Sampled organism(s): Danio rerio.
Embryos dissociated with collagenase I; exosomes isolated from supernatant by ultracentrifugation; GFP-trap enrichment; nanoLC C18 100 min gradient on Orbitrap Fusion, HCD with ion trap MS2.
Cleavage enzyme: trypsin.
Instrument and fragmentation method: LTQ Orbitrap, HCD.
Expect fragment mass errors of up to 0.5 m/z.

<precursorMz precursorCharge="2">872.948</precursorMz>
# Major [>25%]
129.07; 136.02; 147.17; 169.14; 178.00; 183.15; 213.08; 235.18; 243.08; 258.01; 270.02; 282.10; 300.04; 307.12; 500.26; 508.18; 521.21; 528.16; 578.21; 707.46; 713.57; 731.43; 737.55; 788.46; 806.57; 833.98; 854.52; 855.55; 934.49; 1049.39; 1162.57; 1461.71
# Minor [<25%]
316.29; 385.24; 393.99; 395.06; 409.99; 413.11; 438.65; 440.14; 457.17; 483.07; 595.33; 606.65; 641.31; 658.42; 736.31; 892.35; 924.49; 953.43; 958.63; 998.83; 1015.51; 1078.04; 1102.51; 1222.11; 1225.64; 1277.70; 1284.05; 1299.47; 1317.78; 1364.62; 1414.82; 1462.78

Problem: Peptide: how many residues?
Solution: 16 residues.

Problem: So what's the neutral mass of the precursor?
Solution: 1743.881 Da [(m/z − 1.00728) × 2].

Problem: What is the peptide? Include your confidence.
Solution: LGLPSDLDKVEGSMQR (prob. 0.99)

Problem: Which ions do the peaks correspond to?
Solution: {"521.21": "y4", "578.21": "y5 +G", "707.46": "y6 +E", "806.57": "y7 +V", "934.49": "y8 +K", "1049.39": "y9 +D", "1162.57": "y10 +L", "1277.70": "y11 +D", "1364.62": "y12 +S", "1461.71": "y13 +P", "731.43": "y13(2+)", "1462.78": "y13 M+1"}

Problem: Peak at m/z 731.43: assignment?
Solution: Ion: y13(2+). m/z: 731.43. Corresponds to the last 13 residues (PSDLDKVEGSMQR), charge 2+.